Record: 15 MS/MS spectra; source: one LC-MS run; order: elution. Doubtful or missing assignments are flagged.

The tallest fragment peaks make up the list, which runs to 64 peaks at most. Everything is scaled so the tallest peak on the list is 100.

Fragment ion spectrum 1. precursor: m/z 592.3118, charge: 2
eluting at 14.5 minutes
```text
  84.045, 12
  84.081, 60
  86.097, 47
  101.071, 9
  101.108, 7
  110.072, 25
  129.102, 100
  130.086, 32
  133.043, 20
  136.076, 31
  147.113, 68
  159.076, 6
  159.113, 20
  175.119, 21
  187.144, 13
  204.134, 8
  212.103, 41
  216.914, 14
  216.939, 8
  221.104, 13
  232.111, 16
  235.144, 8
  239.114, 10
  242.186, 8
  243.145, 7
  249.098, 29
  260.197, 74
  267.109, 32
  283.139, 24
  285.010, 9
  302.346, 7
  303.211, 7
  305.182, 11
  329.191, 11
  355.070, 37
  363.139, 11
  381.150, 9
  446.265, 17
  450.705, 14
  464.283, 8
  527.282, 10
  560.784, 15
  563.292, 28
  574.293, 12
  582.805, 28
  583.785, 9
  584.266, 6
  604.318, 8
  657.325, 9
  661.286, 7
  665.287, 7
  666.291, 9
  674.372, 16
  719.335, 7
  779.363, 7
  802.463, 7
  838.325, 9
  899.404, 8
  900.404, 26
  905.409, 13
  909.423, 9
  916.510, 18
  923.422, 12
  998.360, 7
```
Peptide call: EHNKIDADLK isolated at M+1, 99%
Calculated monoisotopic mass: 1181.6041 Da
Measured neutral mass: 1182.609 Da (M+1 peak)
Assignments: 84.05 imm(E-18), 84.08 imm(K-17), 86.10 imm(L/I), 101.11 imm(K), 110.07 imm(H), 129.10 y1-18, 130.09 y1-17, 147.11 y1, 239.11 a2, 242.19 y2-18, 249.10 b2-18, 260.20 y2, 267.11 b2, 363.14 b3-18, 381.15 b3, 446.27 y4, 527.28 y9^2, 582.81 precursor-18^2, 604.32 b5-18, 674.37 y6, 802.46 y7, 905.41 b8-18, 916.51 y8, 923.42 b8

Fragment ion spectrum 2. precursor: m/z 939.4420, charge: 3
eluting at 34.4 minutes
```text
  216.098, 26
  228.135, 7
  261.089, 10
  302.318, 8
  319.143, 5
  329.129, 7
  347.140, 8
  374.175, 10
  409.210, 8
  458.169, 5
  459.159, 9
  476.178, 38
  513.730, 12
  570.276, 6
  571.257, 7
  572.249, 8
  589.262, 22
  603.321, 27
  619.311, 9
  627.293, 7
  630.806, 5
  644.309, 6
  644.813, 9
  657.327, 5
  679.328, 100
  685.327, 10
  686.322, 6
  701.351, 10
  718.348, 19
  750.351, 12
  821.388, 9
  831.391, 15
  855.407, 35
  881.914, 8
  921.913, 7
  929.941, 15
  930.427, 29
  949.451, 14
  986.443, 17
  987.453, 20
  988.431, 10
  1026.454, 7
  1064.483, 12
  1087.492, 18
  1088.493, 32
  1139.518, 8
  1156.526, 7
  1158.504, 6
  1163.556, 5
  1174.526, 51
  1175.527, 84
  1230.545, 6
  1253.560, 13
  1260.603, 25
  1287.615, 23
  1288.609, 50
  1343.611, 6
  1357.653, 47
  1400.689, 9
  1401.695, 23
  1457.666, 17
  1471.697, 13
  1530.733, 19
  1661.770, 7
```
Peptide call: GFPDGKEAGEQNINPPVDQAMSTAGGAR isolated at M+2, 90%
Calculated monoisotopic mass: 2813.3039 Da
Measured neutral mass: 2815.304 Da (M+2 peak)
Assignments: 409.21 int PPVD, 619.31 y7, 630.81 y13^2, 679.33 y14^2, 750.35 y8, 821.39 y9, 949.45 y10, 988.43 b10, 1064.48 y11, 1163.56 y12, 1230.55 b12, 1260.60 y13, 1343.61 b13, 1357.65 y14, 1457.67 b14, 1471.70 y15

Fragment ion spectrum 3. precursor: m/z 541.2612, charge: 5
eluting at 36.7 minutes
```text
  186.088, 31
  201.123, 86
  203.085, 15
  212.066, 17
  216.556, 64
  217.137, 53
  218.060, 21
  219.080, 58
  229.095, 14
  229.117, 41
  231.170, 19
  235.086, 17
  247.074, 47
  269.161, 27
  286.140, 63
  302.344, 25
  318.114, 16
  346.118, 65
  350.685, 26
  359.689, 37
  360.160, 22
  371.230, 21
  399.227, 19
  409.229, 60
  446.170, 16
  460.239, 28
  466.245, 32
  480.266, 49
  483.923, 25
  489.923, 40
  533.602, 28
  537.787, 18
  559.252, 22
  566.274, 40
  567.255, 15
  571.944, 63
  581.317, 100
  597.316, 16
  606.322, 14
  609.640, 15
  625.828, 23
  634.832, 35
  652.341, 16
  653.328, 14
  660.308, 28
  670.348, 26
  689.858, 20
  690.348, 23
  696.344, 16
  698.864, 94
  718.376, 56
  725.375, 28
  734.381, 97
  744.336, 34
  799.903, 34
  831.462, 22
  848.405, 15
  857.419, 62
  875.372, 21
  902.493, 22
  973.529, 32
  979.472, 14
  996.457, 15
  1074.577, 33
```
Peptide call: AVDIC[Carbamidomethyl]GQMIDMAGAGHTAAIHTAPHR isolated at M+1, 99%
Calculated monoisotopic mass: 2700.2683 Da
Measured neutral mass: 2701.270 Da (M+1 peak)
Assignments: 186.09 int GQ, 201.12 int DI-28, 203.09 int MA, 218.06 int C[Carbamidomethyl]G, 219.08 int DM-28, 229.12 int DI, 247.07 int DM, 286.14 b3, 318.11 int DMA, 346.12 int C[Carbamidomethyl]GQ, 350.69 y6-18^2, 359.69 y6^2, 360.16 int MID, 371.23 a4, 399.23 b4, 409.23 y3, 446.17 int DIC[Carbamidomethyl]G, 466.25 y14^3, 480.27 y4, 489.92 y15^3, 533.60 y16^3, 537.79 y10^2, 559.25 b5, 571.94 y17^3, 581.32 y5, 597.32 y11-18^2, 606.32 y11^2, 609.64 y18^3, 625.83 y12-18^2, 634.83 y12^2, 653.33 y19^3, 670.35 y13^2, 689.86 y14-18^2, 690.35 y14-17^2, 698.86 y14^2, 718.38 y6, 725.38 y15-18^2, 734.38 y15^2, 744.34 b7, 799.90 y16^2, 831.46 y7, 848.41 y17-18^2, 857.42 y17^2, 875.37 b8, 902.49 y8, 973.53 y9, 979.47 y19^2, 1074.58 y10

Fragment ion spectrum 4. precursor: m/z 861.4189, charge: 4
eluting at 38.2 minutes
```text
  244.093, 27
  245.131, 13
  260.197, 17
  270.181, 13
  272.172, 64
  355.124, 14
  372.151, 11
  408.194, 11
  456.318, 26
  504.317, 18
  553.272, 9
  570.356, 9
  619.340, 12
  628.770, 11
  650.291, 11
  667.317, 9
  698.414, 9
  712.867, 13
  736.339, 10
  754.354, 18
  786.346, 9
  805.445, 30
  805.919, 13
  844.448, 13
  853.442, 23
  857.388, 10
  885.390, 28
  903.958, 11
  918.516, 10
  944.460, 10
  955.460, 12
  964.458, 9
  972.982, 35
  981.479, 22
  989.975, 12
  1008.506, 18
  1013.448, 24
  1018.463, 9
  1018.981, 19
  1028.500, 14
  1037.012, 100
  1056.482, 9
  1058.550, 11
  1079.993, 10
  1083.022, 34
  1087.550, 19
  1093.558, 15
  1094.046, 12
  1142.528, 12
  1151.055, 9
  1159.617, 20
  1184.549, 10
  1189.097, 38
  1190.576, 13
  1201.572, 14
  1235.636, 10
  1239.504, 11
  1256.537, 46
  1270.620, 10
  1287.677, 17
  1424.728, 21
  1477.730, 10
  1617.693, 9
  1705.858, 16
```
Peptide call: KYNFNSMQQDIGAGNYSVHQTTC[Carbamidomethyl]VQNPVLK isolated at M+1, 99%
Calculated monoisotopic mass: 3440.6242 Da
Measured neutral mass: 3441.646 Da (M+1 peak)
Assignments: 244.09 int QD, 260.20 y2, 372.15 int QQD, 456.32 y4, 553.27 b4, 570.36 y5, 628.77 b10^2, 650.29 b5-17, 667.32 b5, 698.41 y6, 712.87 y12^2, 736.34 b6-18, 754.35 b6, 805.92 y14^2, 885.39 b7, 944.46 y16^2, 964.46 y17-17^2, 972.98 y17^2, 1008.51 y18^2, 1013.45 b8, 1028.50 y19-17^2, 1037.01 y19^2, 1058.55 y9, 1093.56 y20^2, 1151.06 y21^2, 1159.62 y10, 1239.50 b10-17, 1256.54 b10, 1270.62 y23-17^2, 1287.68 y11, 1424.73 y12

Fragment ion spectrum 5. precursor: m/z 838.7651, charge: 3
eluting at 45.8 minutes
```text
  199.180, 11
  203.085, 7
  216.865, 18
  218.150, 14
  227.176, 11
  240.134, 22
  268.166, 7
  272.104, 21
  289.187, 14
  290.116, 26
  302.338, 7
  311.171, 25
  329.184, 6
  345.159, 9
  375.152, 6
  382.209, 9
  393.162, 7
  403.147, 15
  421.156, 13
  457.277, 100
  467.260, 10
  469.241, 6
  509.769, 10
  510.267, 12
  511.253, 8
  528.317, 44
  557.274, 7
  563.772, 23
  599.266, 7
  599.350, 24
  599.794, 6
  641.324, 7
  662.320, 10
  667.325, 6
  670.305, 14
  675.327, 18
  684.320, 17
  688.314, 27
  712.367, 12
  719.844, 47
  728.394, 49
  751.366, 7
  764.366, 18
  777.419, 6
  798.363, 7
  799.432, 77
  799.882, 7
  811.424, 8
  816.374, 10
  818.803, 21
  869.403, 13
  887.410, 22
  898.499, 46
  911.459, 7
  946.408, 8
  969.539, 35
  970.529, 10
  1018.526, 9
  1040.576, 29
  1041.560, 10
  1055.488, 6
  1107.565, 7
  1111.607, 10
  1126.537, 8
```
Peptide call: MASMPAVGAAP[Oxidation]AAASTAAAVAEAAPAAAK isolated at M+2, 90%
Calculated monoisotopic mass: 2511.2461 Da
Measured neutral mass: 2513.273 Da (M+2 peak)
Assignments: 203.09 b2, 218.15 y2, 240.13 int AAP, 268.17 int PAV, 272.10 b3-18, 289.19 y3, 290.12 b3, 311.17 int AAPA, 393.16 a4, 403.15 b4-18, 421.16 b4, 457.28 y5, 467.26 int PAVGAA, 528.32 y6, 599.35 y7, 670.31 b7-18, 688.31 b7, 728.39 y8, 798.36 b9-18, 799.43 y9, 816.37 b9, 869.40 b10-18, 887.41 b10, 898.50 y10, 969.54 y11, 1040.58 y12, 1111.61 y13

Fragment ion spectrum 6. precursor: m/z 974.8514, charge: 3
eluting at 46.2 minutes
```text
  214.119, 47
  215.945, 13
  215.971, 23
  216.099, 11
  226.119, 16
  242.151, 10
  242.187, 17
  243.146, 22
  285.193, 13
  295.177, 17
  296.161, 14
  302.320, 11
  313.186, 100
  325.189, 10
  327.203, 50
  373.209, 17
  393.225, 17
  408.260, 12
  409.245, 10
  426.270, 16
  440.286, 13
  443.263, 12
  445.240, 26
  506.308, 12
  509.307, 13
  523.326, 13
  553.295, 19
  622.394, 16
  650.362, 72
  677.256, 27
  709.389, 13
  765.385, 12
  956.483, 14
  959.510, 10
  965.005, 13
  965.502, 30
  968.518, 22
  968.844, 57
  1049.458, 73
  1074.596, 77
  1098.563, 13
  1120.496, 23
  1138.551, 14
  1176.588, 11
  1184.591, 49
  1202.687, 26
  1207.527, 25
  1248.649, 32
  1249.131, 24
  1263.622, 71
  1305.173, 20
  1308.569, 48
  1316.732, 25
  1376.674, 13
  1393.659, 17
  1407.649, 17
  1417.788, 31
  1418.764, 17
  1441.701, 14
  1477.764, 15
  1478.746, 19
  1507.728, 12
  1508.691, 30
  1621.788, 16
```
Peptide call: QAILKGDYDTASQLTNKVPLDFTNLR isolated at M+1, 99%
Calculated monoisotopic mass: 2920.5294 Da
Measured neutral mass: 2921.532 Da (M+1 peak)
Assignments: 216.10 int SQ, 242.15 int QL, 242.19 int LK, 243.15 y4-18^2, 285.19 a3, 295.18 b3-18, 296.16 b3-17, 313.19 b3, 408.26 b4-18, 409.25 b4-17, 426.27 b4, 443.26 int TNKV, 445.24 b8^2, 650.36 y5, 709.39 y12^2, 765.39 y6, 959.51 y17^2, 965.01 b18-18^2, 965.50 b18-17^2, 968.52 precursor-18^3, 968.84 precursor-17^3, 1074.60 y9, 1098.56 y19^2, 1176.59 b11, 1184.59 y21^2, 1202.69 y10, 1248.65 y22^2, 1263.62 b12, 1305.17 y23^2, 1316.73 y11, 1417.79 y12

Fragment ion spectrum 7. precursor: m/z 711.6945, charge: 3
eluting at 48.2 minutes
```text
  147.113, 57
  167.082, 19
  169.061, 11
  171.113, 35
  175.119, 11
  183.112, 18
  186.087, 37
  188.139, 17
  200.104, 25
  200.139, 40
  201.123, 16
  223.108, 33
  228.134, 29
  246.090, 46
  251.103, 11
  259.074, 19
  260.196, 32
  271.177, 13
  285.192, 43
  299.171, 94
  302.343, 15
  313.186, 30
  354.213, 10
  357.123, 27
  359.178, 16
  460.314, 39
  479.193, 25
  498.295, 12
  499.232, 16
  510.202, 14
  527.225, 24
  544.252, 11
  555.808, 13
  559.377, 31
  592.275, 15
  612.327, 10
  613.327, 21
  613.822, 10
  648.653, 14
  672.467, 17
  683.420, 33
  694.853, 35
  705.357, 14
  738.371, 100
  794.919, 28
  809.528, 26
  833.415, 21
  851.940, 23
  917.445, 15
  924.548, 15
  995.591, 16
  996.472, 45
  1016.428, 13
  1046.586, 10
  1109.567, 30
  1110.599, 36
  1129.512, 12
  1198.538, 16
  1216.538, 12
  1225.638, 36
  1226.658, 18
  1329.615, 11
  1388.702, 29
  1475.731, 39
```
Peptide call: LGQMNLSYDDADHIVSLIK isolated at M+1, 99%
Calculated monoisotopic mass: 2131.0620 Da
Protein match: Stress-induced-phosphoprotein 1/ putative TPR repeat family protein (QR46_0123, A0A132P0E7)
Residues: 443-461
Measured neutral mass: 2132.062 Da (M+1 peak)
Assignments: 147.11 y1, 171.11 b2, 183.11 int LS-18, 186.09 int GQ, 200.14 int NL-28, 201.12 int LS, 223.11 int SY-28, 228.13 int NL, 246.09 int MN, 251.10 int SY, 260.20 y2, 271.18 a3, 299.17 b3, 460.31 y4, 498.30 y9^2, 527.23 b5-17, 544.25 b5, 555.81 y10^2, 559.38 y5, 613.33 y11^2, 672.47 y6, 694.85 y12^2, 705.36 precursor-18^3, 738.37 y13^2, 794.92 y14^2, 809.53 y7, 851.94 y15^2, 917.45 y16^2, 924.55 y8, 995.59 y9, 1110.60 y10, 1225.64 y11, 1388.70 y12, 1475.73 y13

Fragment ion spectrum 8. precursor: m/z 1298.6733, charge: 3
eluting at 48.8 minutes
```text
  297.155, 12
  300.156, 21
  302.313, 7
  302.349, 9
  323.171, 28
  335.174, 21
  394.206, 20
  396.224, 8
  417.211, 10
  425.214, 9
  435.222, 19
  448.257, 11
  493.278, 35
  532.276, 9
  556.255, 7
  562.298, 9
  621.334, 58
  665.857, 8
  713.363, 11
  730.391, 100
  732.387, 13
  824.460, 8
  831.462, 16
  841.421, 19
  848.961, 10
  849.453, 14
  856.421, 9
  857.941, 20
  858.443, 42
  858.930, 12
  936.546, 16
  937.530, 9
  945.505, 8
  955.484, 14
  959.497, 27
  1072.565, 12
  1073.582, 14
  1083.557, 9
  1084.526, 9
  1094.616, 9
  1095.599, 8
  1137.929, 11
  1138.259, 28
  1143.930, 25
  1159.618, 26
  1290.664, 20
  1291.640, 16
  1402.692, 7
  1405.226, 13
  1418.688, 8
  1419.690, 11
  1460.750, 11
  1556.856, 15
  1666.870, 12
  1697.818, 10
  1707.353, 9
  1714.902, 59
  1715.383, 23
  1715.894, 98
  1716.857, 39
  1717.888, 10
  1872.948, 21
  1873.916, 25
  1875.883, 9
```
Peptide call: ELGYPPQAVQPIN[Deamidated]KQELIGTPAQQMSLTQPANLMGK isolated at M+2, 45%; else ELGYPPQAVQPINKQELIGTPAQQ[Deamidated]MSLTQPANLMGK isolated at M+2, 20%; else ELGYPPQAVQPINKQ[Deamidated]ELIGTPAQQMSLTQPANLMGK isolated at M+2, 15%; else ELGYPPQAVQPINKQELIGTPAQ[Deamidated]QMSLTQPANLMGK isolated at M+2, 5%; else none of these, 15%
Measured neutral mass: 3892.998 Da (M+2 peak)
Assignments for the leading candidate: 297.16 int PQA, 300.16 b3, 323.17 int PPQ, 335.17 y3, 394.21 int PPQA, 396.22 int PQAV, 425.21 int PAQQ, 448.26 y4, 493.28 int PPQAV, 556.26 int PAQQM, 562.30 y5, 621.33 int PPQAVQ, 713.36 y7-17, 730.39 y7, 841.42 y8-17, 856.42 b8, 857.94 y16^2, 858.44 y8, 955.48 b9, 959.50 y9, 1072.57 y10, 1083.56 b10, 1159.62 y11, 1290.66 y12, 1291.64 y24-17^2, 1405.23 y26^2, 1418.69 y13, 1419.69 y13 M+1, 1460.75 y27-17^2, 1666.87 y31^2, 1697.82 y16-17, 1715.38 y32^2, 1715.89 y32^2 M+1, 1872.95 y18

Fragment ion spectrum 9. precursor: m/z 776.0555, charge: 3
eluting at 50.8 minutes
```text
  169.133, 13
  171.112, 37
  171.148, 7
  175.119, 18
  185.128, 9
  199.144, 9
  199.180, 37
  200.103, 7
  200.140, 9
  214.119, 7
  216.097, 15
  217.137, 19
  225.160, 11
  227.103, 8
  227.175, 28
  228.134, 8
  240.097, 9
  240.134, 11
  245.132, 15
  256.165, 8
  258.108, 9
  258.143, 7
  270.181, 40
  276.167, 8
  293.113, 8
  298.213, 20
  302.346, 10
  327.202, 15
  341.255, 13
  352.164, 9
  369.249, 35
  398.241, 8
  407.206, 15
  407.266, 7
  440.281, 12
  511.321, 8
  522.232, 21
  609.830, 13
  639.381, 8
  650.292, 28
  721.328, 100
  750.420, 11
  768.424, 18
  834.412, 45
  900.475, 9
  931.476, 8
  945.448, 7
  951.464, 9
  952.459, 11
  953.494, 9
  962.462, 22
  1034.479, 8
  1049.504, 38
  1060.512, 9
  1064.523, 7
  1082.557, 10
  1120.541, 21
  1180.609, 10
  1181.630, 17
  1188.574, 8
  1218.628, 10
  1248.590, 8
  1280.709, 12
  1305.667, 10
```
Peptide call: ILAAAAQEYEQASQIAQDM[Oxidation]TR isolated at M+2, 85%; else none of these, 15%
Calculated monoisotopic mass: 2323.1114 Da
Measured neutral mass: 2325.145 Da (M+2 peak)
Assignments: 175.12 y1, 199.18 a2, 214.12 int AAA, 227.18 b2, 256.17 int LAA, 276.17 y2, 298.21 b3, 327.20 int LAAA, 341.26 a4, 369.25 b4, 440.28 b5, 511.32 b6, 639.38 b7, 750.42 b8-18, 768.42 b8, 931.48 b9, 1188.57 b11

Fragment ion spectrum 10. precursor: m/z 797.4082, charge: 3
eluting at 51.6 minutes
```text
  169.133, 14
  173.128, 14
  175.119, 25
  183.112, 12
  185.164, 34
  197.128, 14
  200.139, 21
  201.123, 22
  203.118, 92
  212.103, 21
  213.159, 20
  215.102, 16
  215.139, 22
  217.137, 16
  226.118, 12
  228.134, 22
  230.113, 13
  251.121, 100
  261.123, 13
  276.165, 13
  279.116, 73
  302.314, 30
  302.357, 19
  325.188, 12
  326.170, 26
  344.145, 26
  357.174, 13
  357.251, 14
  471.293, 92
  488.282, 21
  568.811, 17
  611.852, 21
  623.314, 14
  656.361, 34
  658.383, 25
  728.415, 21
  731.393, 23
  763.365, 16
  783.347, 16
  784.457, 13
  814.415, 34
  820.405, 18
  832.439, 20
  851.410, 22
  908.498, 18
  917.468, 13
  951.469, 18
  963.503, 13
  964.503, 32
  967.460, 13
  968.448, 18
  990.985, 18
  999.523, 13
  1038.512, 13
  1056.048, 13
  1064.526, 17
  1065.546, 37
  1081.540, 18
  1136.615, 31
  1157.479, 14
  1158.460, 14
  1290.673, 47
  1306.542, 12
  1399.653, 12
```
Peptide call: FMIQDVNLHPYIMVTDPNLK isolated at M+2, 40%; else FMIQDVN[Deamidated]LHPYIMVTDPNLK isolated at M+1, 15%; else none of these, 45%
Measured neutral mass: 2389.203 Da (M+2 peak)
Assignments for the leading candidate: 251.12 a2, 279.12 b2, 325.19 int PNL, 471.29 y4, 917.47 y8, 1290.67 y11

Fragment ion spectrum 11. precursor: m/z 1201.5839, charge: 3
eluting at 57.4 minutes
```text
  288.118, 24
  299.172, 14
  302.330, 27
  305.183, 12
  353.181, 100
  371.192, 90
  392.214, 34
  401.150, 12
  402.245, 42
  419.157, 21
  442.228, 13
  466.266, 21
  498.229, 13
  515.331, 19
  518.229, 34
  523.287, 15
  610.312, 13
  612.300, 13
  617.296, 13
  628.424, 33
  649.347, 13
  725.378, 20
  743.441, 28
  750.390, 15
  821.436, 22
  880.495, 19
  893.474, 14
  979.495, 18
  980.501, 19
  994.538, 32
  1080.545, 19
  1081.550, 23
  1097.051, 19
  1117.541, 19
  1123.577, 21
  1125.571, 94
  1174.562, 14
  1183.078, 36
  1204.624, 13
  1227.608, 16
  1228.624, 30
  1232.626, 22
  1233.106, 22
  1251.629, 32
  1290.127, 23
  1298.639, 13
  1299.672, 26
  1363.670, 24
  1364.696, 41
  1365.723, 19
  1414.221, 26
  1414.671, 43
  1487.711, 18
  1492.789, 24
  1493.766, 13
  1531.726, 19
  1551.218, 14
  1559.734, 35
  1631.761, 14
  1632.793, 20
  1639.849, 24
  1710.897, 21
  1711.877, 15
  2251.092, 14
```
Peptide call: EIQLGSFTFDVDGPEQQAFQLQENHDLIQVR isolated at M+1, 99%
Calculated monoisotopic mass: 3600.7485 Da
Measured neutral mass: 3601.730 Da (M+1 peak)
Assignments: 299.17 int QLG, 353.18 b3-18, 371.19 b3, 402.25 y3, 466.27 b4-18, 515.33 y4, 523.29 b5-18, 610.31 b6-18, 628.42 y5, 743.44 y6, 880.50 y7, 994.54 y8, 1097.05 y18^2, 1123.58 y9, 1125.57 y19^2, 1174.56 y20-17^2, 1183.08 y20^2, 1232.63 y21^2, 1251.63 y10, 1290.13 y22^2, 1363.67 y23^2, 1487.71 y25^2, 1492.79 y12, 1551.22 y27-17^2, 1559.73 y27^2, 1639.85 y13, 1710.90 y14

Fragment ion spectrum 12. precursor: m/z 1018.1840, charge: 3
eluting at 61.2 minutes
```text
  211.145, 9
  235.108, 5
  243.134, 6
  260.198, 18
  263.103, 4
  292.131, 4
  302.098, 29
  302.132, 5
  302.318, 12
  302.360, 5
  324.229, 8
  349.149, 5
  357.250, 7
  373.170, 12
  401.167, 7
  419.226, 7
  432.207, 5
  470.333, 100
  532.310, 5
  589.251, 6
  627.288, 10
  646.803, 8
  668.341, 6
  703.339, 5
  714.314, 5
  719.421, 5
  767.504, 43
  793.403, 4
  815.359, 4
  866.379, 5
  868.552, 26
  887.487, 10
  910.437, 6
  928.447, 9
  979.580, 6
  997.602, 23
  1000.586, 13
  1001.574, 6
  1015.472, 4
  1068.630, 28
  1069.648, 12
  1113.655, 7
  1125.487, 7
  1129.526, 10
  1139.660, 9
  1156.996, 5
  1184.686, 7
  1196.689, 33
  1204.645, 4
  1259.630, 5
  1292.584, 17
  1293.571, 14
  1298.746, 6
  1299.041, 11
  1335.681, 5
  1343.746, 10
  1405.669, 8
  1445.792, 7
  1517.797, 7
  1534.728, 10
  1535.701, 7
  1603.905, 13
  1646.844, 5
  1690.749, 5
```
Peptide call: FDHGGISTLSNYLESSFGAAETPSIPILK isolated at M+1, 99%
Calculated monoisotopic mass: 3050.5237 Da
Measured neutral mass: 3051.530 Da (M+1 peak)
Assignments: 211.15 int IP, 235.11 a2, 243.13 int LE, 260.20 y2, 263.10 b2, 292.13 int SFG, 302.13 int AET, 324.23 int IPI, 373.17 int AAET, 470.33 y4, 627.29 b6, 646.80 b12^2, 703.34 b13^2, 714.31 b7, 767.50 y7, 815.36 b8, 868.55 y8, 910.44 b9-18, 928.45 b9, 979.58 y9-18, 997.60 y9, 1015.47 b10, 1068.63 y10, 1129.53 b11, 1139.66 y11, 1196.69 y12, 1292.58 b12, 1343.75 y13, 1405.67 b13, 1517.80 y15, 1534.73 b14, 1646.84 y16, 1690.75 b16-18

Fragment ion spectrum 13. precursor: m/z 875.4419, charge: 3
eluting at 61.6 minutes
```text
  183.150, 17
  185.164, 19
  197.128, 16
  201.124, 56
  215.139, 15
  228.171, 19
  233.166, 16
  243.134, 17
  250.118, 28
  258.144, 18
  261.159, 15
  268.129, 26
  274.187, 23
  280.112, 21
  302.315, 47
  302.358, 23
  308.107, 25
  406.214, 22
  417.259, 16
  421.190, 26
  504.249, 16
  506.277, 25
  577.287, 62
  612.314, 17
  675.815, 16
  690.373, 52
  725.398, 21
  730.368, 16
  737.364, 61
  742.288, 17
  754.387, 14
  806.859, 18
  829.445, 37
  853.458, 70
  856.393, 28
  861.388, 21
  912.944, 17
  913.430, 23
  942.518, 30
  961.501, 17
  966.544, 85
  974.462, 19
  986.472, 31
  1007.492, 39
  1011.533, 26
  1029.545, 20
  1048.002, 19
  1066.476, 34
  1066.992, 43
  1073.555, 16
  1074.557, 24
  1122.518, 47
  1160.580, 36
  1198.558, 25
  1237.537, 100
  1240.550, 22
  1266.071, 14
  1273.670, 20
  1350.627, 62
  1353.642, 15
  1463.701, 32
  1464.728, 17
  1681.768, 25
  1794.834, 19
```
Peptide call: KVTEANSVISMLIDDMWIC[Carbamidomethyl]NKR isolated at M+1, 99%
Calculated monoisotopic mass: 2622.2968 Da
Protein match: Uncharacterized protein (QR46_3390, A0A132NRI1)
Residues: 672-693
Measured neutral mass: 2623.304 Da (M+1 peak)
Assignments: 201.12 int VT, 228.17 b2, 406.21 b8-18^2, 417.26 y3, 504.25 y7^2, 506.28 b10-18^2, 577.29 y4, 675.82 y10^2, 690.37 y5, 730.37 b7, 829.45 b8, 942.52 b9, 1007.49 y7, 1011.53 b10-18, 1029.55 b10, 1048.00 y17^2, 1122.52 y8, 1160.58 b11, 1198.56 y20^2, 1237.54 y9, 1273.67 b12, 1350.63 y10, 1463.70 y11, 1681.77 y13, 1794.83 y14

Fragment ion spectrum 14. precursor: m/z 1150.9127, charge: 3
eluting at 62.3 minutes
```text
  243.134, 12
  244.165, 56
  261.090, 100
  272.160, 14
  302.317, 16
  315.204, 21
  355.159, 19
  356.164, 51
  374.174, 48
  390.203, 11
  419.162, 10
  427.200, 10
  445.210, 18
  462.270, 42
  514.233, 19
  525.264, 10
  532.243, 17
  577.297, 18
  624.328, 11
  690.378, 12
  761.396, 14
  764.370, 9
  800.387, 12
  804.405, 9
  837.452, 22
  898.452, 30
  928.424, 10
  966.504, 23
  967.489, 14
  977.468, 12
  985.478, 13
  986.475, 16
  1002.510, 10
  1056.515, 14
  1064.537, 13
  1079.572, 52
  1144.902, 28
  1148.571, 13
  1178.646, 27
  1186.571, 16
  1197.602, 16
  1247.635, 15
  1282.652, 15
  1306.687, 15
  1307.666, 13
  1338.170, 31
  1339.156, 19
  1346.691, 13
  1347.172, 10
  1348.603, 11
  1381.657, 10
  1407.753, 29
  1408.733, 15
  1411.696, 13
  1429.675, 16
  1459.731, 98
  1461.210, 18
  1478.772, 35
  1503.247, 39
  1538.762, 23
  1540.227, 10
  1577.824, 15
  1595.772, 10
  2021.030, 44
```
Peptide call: EMLASPEQAVVHHPC[Carbamidomethyl]SVVATQVLEFLDFAPK isolated at M+1, 99%
Calculated monoisotopic mass: 3448.7159 Da
Measured neutral mass: 3449.716 Da (M+1 peak)
Assignments: 243.13 int LE, 244.17 y2, 261.09 b2, 272.16 int LAS, 315.20 y3, 355.16 int PEQ, 356.16 b3-18, 374.17 b3, 390.20 int LEF, 427.20 b4-18, 445.21 b4, 462.27 y4, 514.23 b5-18, 525.26 int PEQAV, 532.24 b5, 577.30 y5, 690.38 y6, 837.45 y7, 928.42 b17-17^2, 966.50 y8, 977.47 b18-18^2, 986.48 b18^2, 1002.51 y18-17^2, 1056.52 b10, 1079.57 y9, 1144.90 precursor-17^3, 1178.65 y10, 1197.60 y21^2, 1282.65 y23^2, 1306.69 y11, 1338.17 y24-17^2, 1346.69 y24^2, 1407.75 y12, 1411.70 b13-18, 1429.68 b13, 1459.73 y26^2, 1478.77 y13, 1503.25 y27^2, 1538.76 y28^2, 2021.03 y18

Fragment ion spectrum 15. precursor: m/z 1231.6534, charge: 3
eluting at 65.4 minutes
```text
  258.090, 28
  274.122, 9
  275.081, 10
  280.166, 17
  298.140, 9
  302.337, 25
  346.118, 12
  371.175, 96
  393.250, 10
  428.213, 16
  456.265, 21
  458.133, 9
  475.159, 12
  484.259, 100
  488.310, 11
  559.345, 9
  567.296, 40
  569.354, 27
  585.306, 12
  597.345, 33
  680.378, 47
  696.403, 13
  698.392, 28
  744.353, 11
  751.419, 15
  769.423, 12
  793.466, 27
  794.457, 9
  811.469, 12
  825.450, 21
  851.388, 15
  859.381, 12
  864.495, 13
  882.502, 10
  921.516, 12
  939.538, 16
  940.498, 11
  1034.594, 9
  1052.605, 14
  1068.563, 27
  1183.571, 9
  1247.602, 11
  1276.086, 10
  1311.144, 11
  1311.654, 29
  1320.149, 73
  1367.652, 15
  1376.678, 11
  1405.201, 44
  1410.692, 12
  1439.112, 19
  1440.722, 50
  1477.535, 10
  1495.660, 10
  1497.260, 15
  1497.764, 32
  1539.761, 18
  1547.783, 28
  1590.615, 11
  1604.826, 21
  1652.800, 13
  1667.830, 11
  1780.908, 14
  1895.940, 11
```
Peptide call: LPC[Carbamidomethyl]LLTIAGIPEALAFDDIKENLDKDEHADILK isolated at M+2, 99%
Calculated monoisotopic mass: 3689.9226 Da
Measured neutral mass: 3691.938 Da (M+2 peak)
Assignments: 258.09 int PC[Carbamidomethyl], 274.12 int C[Carbamidomethyl]L, 298.14 int PEA, 371.18 b3, 456.27 a4, 484.26 b4, 488.31 y4, 559.35 y5, 585.31 int PC[Carbamidomethyl]LLT, 597.35 b5, 680.38 b6-18, 696.40 y6, 698.39 b6, 793.47 b7-18, 811.47 b7, 825.45 y7, 864.50 b8-18, 882.50 b8, 921.52 b9-18, 939.54 b9, 1034.59 b10-18, 1052.61 b10, 1068.56 y9, 1183.57 y10, 1311.14 y23-18^2, 1311.65 y23-17^2, 1320.15 y23^2, 1376.68 y24^2, 1405.20 y25^2, 1410.69 y12, 1440.72 y26^2, 1497.26 y27^2, 1497.76 y27^2 M+1, 1539.76 y13, 1547.78 y28^2, 1667.83 y14, 1780.91 y32-17^2, 1895.94 y16

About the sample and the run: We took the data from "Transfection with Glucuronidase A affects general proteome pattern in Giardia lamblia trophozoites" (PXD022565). The sample analysed here came from Giardia duodenalis assemblage B. Recorded for this sample: strain: WBC6; material: trophozoites; genotype: wild type (untransfected); medium: modified TYI-S-33. Peptides were generated by digestion with trypsin. The instrument in this experiment was Q Exactive HF; ions were fragmented by HCD.